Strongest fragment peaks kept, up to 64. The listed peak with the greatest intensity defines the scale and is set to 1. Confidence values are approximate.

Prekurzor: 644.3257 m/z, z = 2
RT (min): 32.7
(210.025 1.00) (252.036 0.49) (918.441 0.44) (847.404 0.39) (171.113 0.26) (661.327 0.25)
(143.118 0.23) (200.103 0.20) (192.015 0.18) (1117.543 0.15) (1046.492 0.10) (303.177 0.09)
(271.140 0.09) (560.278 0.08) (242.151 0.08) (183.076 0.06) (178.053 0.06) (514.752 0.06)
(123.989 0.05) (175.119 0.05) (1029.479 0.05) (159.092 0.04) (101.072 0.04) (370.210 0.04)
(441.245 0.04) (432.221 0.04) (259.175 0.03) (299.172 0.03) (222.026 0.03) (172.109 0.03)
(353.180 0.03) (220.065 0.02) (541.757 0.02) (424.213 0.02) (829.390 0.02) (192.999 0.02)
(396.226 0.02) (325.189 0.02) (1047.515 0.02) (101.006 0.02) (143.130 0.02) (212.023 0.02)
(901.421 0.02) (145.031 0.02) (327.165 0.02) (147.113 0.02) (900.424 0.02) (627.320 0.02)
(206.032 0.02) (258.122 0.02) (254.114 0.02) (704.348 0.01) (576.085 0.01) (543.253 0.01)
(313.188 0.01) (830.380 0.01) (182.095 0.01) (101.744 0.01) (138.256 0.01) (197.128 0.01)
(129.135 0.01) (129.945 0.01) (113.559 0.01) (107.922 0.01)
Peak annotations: 101.072 [imm(Q)], 143.118 [a2], 159.092 [imm(W)], 171.113 [b2], 172.109 [int. AQ-CO], 175.119 [y1], 200.103 [int. AQ], 242.151 [b3], 258.122 [int. AW], 271.140 [int. AQA], 299.172 [int. VAQ], 303.177 [y2], 353.180 [b4-NH3], 370.210 [b4], 424.213 [y6 2+], 432.221 [y3], 441.245 [b5], 514.752 [y8-H2O 2+], 543.253 [y4-NH3], 560.278 [y4], 627.320 [b6], 661.327 [y5], 829.390 [y6-H2O], 830.380 [y6-NH3], 847.404 [y6], 900.424 [y7-H2O], 901.421 [y7-NH3], 918.441 [y7], 1029.479 [y8-NH3], 1046.492 [y8], 1117.543 [y9]
Assignment: AVAQAWTQEQR
Confidence: 0.99
Close rivals: n/a
Modifications: none | Elemental formula: C55H86N18O18 | Order not fixed by the main ion series: A1-V2

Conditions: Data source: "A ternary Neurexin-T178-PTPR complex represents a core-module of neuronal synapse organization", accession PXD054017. Organisms in this study: Mus musculus and Rattus norvegicus. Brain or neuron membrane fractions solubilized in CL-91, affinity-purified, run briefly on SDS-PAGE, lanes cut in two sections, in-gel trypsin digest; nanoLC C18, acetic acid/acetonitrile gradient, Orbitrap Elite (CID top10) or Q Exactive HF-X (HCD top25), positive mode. Protease for the digest: trypsin.